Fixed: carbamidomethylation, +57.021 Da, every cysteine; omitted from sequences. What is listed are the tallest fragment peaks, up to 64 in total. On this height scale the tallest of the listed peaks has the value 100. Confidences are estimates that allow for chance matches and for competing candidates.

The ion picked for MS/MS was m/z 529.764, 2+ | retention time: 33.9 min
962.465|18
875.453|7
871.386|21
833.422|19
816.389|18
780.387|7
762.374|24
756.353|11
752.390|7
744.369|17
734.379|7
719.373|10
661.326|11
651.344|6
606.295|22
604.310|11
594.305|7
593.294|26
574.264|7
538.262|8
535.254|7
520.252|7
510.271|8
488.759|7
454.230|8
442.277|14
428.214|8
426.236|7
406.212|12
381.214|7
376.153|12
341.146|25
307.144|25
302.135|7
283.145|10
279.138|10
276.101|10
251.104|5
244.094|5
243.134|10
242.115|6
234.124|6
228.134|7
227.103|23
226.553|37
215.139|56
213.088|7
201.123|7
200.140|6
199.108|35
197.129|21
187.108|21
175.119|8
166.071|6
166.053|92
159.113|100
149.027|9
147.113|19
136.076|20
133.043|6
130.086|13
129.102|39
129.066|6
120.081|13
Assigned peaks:
166.053 → y1+
279.138 → y2+
574.264 → y5+
816.389 → y7+
243.134 → b2+
780.387 → b7+
510.271 → y5-CH4SO+
604.310 → b5-H2O+
661.326 → b6-H2O+
762.374 → b7-H2O+
875.453 → b8-H2O+
215.139 → a2+
752.390 → a7+
Peptide: EIIEHGTIM(ox) (98%)
Formula: C45H75N11O16S
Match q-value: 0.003
Source protein: Large ribosomal subunit protein bL17 (rplQ, H9UD68)
Protein positions: 27-35
Species: Fervidobacterium pennivorans
Residues the ladder does not order: E1-I2, I3-E4, H5-T7

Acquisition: Material from Fervidobacterium pennivorans DSM 9078 was analysed. Recorded for this sample: strain: DSM 9078; genome: CP003260. Proteolysis was carried out with trypsin. The mass spectrometer was Orbitrap Exploris 480.